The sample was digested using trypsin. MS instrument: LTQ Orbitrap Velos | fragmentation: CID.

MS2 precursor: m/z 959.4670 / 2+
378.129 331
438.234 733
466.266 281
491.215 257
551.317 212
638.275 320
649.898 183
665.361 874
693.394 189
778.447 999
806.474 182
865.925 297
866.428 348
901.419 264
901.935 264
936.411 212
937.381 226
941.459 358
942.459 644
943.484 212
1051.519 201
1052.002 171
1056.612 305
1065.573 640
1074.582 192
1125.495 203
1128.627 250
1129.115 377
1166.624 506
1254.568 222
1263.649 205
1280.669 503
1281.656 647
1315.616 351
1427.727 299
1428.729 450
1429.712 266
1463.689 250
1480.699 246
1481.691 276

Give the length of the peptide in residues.
The peptide has 16 residues.

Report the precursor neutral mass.
Neutral mass = 2 × (m/z − 1.00728) = 1916.919 Da.

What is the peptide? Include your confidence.
FN[+0.9840]DLFNTTWLNIYAGK [0.95]

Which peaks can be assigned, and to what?
438.23 y4 | 551.32 y5 | 665.36 y6 | 778.45 y7 | 1065.57 y9 | 1166.62 y10 | 1280.67 y11 | 1427.73 y12 | 378.13 b3 | 491.22 b4 | 638.28 b5 | 1480.70 b12 | 1263.65 y11-NH3 | 936.41 b8-H2O | 937.38 b8-NH3 | 1463.69 b12-NH3 | 1428.73 y12 M+1 | 1481.69 b12 M+1

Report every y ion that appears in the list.
y4, y5, y6, y7, y9, y10, y11 and y12.